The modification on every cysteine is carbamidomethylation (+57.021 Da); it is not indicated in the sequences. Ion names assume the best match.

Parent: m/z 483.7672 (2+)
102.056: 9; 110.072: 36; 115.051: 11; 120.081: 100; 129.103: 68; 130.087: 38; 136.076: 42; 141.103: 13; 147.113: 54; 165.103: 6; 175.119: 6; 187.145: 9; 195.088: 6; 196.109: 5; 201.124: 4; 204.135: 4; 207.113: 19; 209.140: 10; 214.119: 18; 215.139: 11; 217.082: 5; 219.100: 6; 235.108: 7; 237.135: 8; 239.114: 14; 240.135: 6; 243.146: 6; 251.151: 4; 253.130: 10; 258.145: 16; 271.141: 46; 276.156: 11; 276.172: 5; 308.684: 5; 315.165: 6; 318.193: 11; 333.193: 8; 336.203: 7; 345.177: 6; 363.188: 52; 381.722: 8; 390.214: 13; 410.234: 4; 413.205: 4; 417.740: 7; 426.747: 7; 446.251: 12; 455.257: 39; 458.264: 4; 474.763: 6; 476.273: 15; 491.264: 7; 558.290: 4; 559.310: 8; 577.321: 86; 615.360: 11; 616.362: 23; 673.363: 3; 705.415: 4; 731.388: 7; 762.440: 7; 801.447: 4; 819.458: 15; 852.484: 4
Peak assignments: [(120.081, "imm F"), (577.321, "y5"), (129.103, "y1-H2O"), (147.113, "y1"), (363.188, "y3"), (130.087, "y1-NH3"), (258.145, "y2-H2O"), (476.273, "y4"), (819.458, "y6"), (390.214, "b2"), (276.156, "y2"), (215.139, "int. TL"), (187.145, "int. TL-CO"), (102.056, "imm E"), (559.310, "y5-H2O"), (491.264, "b3"), (474.763, "precursor-H2O++"), (345.177, "y3-H2O"), (217.082, "int. SE"), (801.447, "y6-H2O"), (458.264, "y4-H2O"), (201.124, "int. LS"), (410.234, "y6++"), (673.363, "b5-H2O")]
Assignment: FK(+114.04)TLSEK
Reliability: very strong, 99%
Molecular formula: C43H71N11O14 | Monoisotopic mass: 965.5182 Da | Explained intensity: 54% | From protein: DNA-dependent protein kinase catalytic subunit (PRKDC, P78527) | Residues: 2823-2829 | Measured neutral mass: 965.520 Da | Order taken from the database: none

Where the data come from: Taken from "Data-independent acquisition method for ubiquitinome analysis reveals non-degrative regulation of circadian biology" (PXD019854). organism=Homo sapiens. The sample: strain: U2OS; material: cells; treatment: MG132 (proteasome inhibitor); dose: 10 µM; time: 4 h; medium: DMEM with 10% fetal bovine serum; extract: diGly (K-ε-GG) antibody enrichment; fraction: pool P2. Digest: trypsin. Fragmentation by HCD; spectra measured on Q Exactive.